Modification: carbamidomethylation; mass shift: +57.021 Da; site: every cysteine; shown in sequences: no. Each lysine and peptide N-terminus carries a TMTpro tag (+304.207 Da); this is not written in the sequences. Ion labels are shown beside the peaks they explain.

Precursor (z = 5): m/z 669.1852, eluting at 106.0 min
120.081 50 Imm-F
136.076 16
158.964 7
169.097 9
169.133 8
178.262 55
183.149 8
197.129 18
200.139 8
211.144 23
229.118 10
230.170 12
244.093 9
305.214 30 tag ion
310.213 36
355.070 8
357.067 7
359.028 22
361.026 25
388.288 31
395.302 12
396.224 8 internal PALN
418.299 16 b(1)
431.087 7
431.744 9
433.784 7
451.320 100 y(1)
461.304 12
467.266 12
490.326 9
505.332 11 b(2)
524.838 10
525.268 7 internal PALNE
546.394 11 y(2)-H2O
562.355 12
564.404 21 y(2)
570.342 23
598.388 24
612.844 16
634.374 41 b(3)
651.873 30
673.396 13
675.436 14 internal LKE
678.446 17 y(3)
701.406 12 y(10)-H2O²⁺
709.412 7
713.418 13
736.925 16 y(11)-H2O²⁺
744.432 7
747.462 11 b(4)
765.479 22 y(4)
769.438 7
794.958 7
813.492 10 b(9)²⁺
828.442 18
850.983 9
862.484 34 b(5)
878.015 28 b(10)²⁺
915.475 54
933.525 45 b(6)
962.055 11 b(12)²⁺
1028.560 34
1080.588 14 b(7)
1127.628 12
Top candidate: ISELDAFLKEPALNEANLSNLK (good)
Monoisotopic mass: 3340.9064 Da; Backbone bonds with an ion: 14 of 21; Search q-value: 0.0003; Order not shown by the fragments: L8-K9, P11-A12, L13-L18

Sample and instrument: Sample source (organism): Mus musculus. Sample conditions: material: heart. The proteins had been digested by trypsin. Acquired on Orbitrap Fusion Lumos with HCD.